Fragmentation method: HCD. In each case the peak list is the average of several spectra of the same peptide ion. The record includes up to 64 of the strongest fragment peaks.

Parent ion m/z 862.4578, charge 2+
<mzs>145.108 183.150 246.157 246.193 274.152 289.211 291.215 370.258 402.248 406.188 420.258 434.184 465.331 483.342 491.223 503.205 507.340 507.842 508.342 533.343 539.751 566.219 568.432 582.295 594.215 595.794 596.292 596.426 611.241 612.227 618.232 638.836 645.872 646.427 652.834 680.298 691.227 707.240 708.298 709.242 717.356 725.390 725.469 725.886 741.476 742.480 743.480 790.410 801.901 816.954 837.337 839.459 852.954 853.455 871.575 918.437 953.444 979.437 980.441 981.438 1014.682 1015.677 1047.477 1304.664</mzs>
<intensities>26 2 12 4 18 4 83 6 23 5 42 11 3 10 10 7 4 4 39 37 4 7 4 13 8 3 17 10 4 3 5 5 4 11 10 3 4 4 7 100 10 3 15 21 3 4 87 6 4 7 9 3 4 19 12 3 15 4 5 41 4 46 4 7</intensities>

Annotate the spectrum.
y1+ (291.215), y2+ (420.258), y3+ (533.343), y4+ (646.427), y5+ (743.480), y6+ (1015.677), y6++ (508.342), y8++ (645.872), y9++ (725.886), b1+ (274.152), b2+ (434.184), b3+ (594.215), b4+ (709.242), b5+ (981.438), b5++ (491.223), b6++ (539.751), b7++ (596.292), b8+ (1304.664), b8++ (652.834), b9++ (717.356), y2-H2O+ (402.248), y5-H2O+ (725.469), b4-H2O+ (691.227), a1+ (246.157), a2+ (406.188), a3+ (566.219), a5+ (953.444), precursor-H2O++ (853.455), internal-K(itraq4)P (370.258), internal-K(itraq4)PL (483.342), internal-K(itraq4)PLL (596.426), internal-C(cam)C(cam)DK(itraq4) (708.298), tag ion (145.108)

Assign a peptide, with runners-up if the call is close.
#1 (itraq4)-EC(cam)C(cam)DK(itraq4)PLLEK(itraq4) (99%)

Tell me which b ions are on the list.
b1, b2, b3, b4, b5, b6, b7, b8 and b9.